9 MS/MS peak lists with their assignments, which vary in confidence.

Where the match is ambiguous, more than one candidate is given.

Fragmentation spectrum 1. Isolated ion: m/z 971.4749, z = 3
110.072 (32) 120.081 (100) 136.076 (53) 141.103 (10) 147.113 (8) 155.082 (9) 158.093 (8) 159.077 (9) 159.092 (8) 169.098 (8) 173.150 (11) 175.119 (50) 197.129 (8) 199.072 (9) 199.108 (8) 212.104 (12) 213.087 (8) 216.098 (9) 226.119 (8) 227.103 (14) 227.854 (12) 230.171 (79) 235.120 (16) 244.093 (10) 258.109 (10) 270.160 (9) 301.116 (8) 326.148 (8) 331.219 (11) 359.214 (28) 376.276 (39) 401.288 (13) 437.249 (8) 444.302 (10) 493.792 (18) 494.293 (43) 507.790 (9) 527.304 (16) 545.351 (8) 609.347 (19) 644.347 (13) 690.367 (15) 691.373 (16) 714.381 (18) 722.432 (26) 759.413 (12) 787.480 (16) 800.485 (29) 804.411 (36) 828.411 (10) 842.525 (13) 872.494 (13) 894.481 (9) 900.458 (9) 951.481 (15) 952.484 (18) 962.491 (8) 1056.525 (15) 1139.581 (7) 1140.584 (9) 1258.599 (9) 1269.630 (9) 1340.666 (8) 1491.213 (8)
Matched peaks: 175.119 is y1, 609.347 is y5, 722.432 is y6, 894.481 is y8, 1139.581 is y11, 359.214 is b1, 527.304 is b3, 690.367 is b4, 804.411 is b5, 951.481 is b6, 158.093 is y1-NH3, 331.219 is a1, 141.103 is int PA-CO, 159.077 is int TG, 169.098 is int PA, 216.098 is int NE-CO, 235.120 is int PH, 244.093 is int NE, 258.109 is int AEG, 301.116 is int GNE, 110.072 is imm. H, 120.081 is imm. F, 136.076 is imm. Y, 230.171 is intact tag, 691.373 is b4 M+1, 952.484 is b6 M+1, 1140.584 is y11 M+1
Rank 1: (tmt)-EPAYNFFTGNEAAEGSTGDLPHSIR as its M+3 isotope
How sure: 90%
Molecular formula: C125[13C]4H190N33[15N]O43
Calculated monoisotopic mass: 2908.3831 Da
Order not fixed by the main ion series: P2-A3, F7-E14, G15-T17, G18-D19, P21-I24

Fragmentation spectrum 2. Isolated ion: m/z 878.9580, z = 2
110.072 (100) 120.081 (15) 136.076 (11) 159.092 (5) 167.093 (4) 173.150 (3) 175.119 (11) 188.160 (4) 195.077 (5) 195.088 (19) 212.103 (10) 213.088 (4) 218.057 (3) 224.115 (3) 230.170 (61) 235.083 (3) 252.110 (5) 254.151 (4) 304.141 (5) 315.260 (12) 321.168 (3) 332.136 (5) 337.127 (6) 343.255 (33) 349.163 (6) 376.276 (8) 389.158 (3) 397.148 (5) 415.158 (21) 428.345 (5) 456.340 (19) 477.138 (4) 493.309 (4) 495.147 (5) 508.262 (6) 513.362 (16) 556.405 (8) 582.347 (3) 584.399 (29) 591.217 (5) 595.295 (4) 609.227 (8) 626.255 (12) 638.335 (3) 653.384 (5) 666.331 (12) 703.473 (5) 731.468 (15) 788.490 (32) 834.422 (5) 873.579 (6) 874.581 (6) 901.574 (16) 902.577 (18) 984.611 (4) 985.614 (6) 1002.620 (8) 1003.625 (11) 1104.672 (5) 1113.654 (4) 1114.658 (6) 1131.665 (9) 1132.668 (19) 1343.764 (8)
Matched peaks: 415.158 is y4, 626.255 is y6, 343.255 is b1, 456.340 is b2, 513.362 is b3, 584.399 is b4, 731.468 is b5, 788.490 is b6, 901.574 is b7, 1002.620 is b8, 1131.665 is b9, 397.148 is y4-H2O, 609.227 is y6-NH3, 984.611 is b8-H2O, 1113.654 is b9-H2O, 315.260 is a1, 428.345 is a2, 556.405 is a4, 703.473 is a5, 873.579 is a7, 167.093 is int HG-CO, 195.088 is int HG, 212.103 is int PN, 224.115 is int NH-CO, 252.110 is int NH, 349.163 is int PNH, 110.072 is imm. H, 120.081 is imm. F, 230.170 is intact tag, 874.581 is a7 M+1, 902.577 is b7 M+1
Rank 1: (tmt)-LIGAFGLTEPNHGSD
How sure: 99%
Molecular formula: C75[13C]4H122N19[15N]O25
Calculated monoisotopic mass: 1755.8995 Da
Order not fixed by the main ion series: P10-N11, H12-D15

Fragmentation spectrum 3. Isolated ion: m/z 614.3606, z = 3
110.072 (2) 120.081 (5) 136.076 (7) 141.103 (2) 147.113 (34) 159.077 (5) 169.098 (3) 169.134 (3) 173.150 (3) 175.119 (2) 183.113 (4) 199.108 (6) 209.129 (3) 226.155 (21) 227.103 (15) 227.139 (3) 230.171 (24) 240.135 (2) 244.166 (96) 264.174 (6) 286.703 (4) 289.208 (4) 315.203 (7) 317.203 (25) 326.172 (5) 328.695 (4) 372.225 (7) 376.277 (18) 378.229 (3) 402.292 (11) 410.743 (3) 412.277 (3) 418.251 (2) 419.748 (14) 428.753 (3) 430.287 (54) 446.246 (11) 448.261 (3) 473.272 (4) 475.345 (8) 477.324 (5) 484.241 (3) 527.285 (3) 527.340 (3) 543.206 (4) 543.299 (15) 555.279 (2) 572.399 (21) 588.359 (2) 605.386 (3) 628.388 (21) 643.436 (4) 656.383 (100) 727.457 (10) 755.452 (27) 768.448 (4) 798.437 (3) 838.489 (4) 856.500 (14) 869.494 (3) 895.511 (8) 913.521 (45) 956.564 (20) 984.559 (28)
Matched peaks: 376.277 is y1, 656.383 is y12^2+, 430.287 is b2, 527.340 is b3, 755.452 is b5, 869.494 is b7, 412.277 is b2-H2O, 402.292 is a2, 727.457 is a5, 326.172 is int PLD, 230.171 is intact tag
Rank 1: (tmt)-VTPLDGGLPAGASPK(tmt) as its M+3 isotope
How sure: 35%

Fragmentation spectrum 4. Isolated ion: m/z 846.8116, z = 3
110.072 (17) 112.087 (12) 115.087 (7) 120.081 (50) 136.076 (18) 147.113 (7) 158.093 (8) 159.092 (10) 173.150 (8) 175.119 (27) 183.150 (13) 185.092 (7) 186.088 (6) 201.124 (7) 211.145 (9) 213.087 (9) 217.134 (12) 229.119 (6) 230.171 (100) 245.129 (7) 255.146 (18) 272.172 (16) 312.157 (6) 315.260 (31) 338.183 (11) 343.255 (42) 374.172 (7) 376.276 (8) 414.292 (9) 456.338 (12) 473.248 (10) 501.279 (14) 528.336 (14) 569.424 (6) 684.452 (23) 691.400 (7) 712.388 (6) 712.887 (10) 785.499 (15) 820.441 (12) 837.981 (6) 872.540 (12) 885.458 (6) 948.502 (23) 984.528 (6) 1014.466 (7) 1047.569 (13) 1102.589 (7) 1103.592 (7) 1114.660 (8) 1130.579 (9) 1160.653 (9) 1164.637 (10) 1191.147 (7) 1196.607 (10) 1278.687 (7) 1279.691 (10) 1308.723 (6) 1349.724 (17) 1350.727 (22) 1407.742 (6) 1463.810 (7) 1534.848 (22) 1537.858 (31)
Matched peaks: 175.119 is y1, 473.248 is y4, 501.279 is y9^2+, 712.388 is y13^2+, 343.255 is b1, 456.338 is b2, 569.424 is b3, 684.452 is b4, 785.499 is b5, 1114.660 is b8, 158.093 is y1-NH3, 885.458 is y8-NH3, 984.528 is y9-NH3, 1196.607 is y11-NH3, 315.260 is a1, 312.157 is int PDV, 112.087 is imm. R-NH3, 230.171 is intact tag, 712.887 is y13^2+ M+1
Rank 1: (tmt)-ILLDTLSEPLPDVSVSRPSNR as its M+1 isotope
How sure: 90%
Molecular formula: C108[13C]4H190N29[15N]O36
Calculated monoisotopic mass: 2536.4064 Da
Order not fixed by the main ion series: L6-E8, P9-D12, V13-R17, P18-N20

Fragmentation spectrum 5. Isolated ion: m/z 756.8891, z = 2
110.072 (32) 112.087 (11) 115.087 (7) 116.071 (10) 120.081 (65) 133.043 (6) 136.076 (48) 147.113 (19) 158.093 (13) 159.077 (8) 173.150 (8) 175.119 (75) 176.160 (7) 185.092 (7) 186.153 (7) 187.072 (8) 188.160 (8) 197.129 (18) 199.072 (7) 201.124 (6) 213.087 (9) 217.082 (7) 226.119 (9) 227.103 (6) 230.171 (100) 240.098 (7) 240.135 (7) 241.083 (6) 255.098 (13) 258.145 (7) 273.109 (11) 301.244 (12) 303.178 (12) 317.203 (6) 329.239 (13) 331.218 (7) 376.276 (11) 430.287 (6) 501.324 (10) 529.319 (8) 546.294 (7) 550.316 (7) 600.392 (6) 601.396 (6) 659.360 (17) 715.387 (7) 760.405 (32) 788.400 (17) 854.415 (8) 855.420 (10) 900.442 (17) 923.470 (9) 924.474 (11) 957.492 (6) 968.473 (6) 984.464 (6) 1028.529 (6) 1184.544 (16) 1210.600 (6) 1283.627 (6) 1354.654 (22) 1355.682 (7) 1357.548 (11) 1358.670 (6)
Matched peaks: 175.119 is y1, 854.415 is y8, 329.239 is b1, 529.319 is b3, 715.387 is b5, 158.093 is y1-NH3, 301.244 is a1, 501.324 is a3, 112.087 is imm. R-NH3, 120.081 is imm. F, 136.076 is imm. Y, 230.171 is intact tag, 855.420 is y8 M+1
Rank 1: (tmt)-VAEEGPSGAFYR as its M+1 isotope
How sure: 65%

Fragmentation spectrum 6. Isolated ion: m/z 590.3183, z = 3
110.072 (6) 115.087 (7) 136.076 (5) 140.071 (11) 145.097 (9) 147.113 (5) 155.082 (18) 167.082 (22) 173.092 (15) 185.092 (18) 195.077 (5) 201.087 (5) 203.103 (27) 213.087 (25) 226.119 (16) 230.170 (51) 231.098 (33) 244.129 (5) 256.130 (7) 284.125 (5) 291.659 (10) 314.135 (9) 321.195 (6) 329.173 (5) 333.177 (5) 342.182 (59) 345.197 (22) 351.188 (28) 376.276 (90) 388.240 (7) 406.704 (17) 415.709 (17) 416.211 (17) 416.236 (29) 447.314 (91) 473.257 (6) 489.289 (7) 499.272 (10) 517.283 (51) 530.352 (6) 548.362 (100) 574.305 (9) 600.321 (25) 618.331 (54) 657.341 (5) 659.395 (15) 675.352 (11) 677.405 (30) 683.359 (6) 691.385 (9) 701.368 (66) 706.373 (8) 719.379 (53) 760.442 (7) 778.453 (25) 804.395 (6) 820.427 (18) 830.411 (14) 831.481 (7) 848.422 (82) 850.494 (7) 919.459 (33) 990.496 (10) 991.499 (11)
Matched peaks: 376.276 is y1, 447.314 is y2, 548.362 is y3, 677.405 is y4, 778.453 is y5, 345.197 is b1, 416.236 is b2, 517.283 is b3, 618.331 is b4, 719.379 is b5, 848.422 is b6, 919.459 is b7, 990.496 is b8, 530.352 is y3-H2O, 659.395 is y4-H2O, 760.442 is y5-H2O, 831.481 is y6-H2O, 499.272 is b3-H2O, 600.321 is b4-H2O, 701.368 is b5-H2O, 830.411 is b6-H2O, 388.240 is a2, 489.289 is a3, 691.385 is a5, 820.427 is a6, 145.097 is int AT-CO, 155.082 is int AT-H2O, 173.092 is int AT, 185.092 is int TT-H2O, 201.087 is int EA, 203.103 is int TT, 213.087 is int TE-H2O, 226.119 is int AAT-H2O, 231.098 is int TE, 244.129 is int AAT, 230.170 is intact tag, 991.499 is b8 M+1
Rank 1: (tmt)-DATTTEAATETAK(tmt) as its M+1 isotope
How sure: 99%
Molecular formula: C68[13C]8H128N16[15N]2O29
Calculated monoisotopic mass: 1766.9304 Da
Order not fixed by the main ion series: none

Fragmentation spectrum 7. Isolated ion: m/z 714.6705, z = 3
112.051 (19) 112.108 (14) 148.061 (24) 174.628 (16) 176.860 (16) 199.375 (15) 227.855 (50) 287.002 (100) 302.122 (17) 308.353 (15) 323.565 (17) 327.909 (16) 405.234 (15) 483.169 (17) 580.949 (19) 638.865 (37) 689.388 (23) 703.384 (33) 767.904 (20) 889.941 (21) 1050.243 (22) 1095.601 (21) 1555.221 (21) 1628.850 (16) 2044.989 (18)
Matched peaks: 148.061 is y1, 638.865 is b7^2+, 703.384 is b8^2+, 767.904 is b9^2+, 889.941 is b11^2+
Rank 1: (tmt)-KK(tmt)ESSEEEEEDESE
How sure: 60%
Also possible: K(tmt)K(tmt)ESSEEEEEDESE (confidence 30%)
The peaks do not settle the modification site.

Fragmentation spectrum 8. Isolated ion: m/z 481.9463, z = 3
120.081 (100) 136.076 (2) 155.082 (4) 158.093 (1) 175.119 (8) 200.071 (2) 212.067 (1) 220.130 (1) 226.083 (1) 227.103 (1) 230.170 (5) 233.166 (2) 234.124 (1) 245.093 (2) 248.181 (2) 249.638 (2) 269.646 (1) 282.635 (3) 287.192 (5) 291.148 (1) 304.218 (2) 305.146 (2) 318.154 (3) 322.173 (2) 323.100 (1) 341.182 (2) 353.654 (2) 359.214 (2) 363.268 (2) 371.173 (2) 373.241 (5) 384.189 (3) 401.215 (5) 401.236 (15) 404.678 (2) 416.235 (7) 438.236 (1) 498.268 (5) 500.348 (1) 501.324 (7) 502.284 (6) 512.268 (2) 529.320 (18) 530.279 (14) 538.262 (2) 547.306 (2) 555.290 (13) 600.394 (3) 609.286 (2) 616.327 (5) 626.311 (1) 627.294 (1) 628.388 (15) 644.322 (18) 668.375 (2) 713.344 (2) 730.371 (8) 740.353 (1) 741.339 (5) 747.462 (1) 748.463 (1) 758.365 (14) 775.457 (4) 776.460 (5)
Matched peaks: 175.119 is y1, 401.215 is y3, 498.268 is y4, 249.638 is y4^2+, 555.290 is y5, 668.375 is y6, 359.214 is b1, 416.235 is b2, 529.320 is b3, 628.388 is b4, 775.457 is b5, 158.093 is y1-NH3, 384.189 is y3-NH3, 538.262 is y5-NH3, 501.324 is a3, 600.394 is a4, 747.462 is a5, 155.082 is int GP, 227.103 is int PE, 120.081 is imm. F, 230.170 is intact tag, 748.463 is a5 M+1, 776.460 is b5 M+1
Rank 1: (tmt)-EGLVFLGPPER as its M+1 isotope
How sure: 99%
Molecular formula: C64[13C]4H108N15[15N]O18
Calculated monoisotopic mass: 1441.8132 Da
Order not fixed by the main ion series: P9-E10

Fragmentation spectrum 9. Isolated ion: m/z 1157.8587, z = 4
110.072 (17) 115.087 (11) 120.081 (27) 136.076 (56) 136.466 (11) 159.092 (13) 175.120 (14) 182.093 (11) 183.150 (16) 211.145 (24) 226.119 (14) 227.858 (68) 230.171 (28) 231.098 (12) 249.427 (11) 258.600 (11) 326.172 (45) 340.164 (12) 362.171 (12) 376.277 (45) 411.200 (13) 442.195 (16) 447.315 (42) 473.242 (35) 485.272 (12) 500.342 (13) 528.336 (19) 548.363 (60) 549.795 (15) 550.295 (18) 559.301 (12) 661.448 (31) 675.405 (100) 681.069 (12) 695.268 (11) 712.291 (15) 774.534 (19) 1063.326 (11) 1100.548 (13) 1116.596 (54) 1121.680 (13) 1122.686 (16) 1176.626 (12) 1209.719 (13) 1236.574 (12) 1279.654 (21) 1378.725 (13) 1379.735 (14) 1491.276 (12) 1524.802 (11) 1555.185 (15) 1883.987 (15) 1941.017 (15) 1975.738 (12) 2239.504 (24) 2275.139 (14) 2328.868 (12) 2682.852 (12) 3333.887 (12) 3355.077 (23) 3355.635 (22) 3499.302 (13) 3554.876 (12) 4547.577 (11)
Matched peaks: 376.277 is y1, 447.315 is y2, 548.363 is y3, 661.448 is y4, 774.534 is y5, 1121.680 is y8, 528.336 is b3, 675.405 is b4, 1116.596 is b8, 1279.654 is b9, 1378.725 is b10, 500.342 is a3, 326.172 is int PLD, 340.164 is int PQN, 362.171 is int VFD, 411.200 is int PQNA, 442.195 is int PNTE, 473.242 is int PLDF, 120.081 is imm. F, 136.076 is imm. Y, 230.171 is intact tag, 1122.686 is y8 M+1, 1379.735 is b10 M+1
Rank 1: (tmt)-QGLFPNTEYVFDLELPLDFVPQNADGEVQAFELLTAK(tmt) as its M+2 isotope
How sure: 90%
Molecular formula: C209[13C]8H327N45[15N]2O64
Calculated monoisotopic mass: 4625.3987 Da
Order not fixed by the main ion series: Q1-L3, P5-E8, F11-Q29, A30-E32

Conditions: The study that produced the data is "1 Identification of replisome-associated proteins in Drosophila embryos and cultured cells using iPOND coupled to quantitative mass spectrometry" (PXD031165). The sample is from Drosophila melanogaster. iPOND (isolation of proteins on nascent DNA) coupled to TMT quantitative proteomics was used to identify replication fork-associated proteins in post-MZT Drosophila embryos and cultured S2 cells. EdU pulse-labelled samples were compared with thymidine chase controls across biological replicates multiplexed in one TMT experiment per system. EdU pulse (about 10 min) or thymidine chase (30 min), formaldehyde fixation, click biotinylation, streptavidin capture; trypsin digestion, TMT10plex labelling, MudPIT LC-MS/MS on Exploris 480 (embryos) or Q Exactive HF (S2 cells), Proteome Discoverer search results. Experimental condition: extract: iPOND streptavidin pull-down of EdU-labelled nascent chromatin; multiplexed conditions: EdU pulse and thymidine chase replicates. Digestion enzyme: trypsin. Method used for fragmentation: HCD.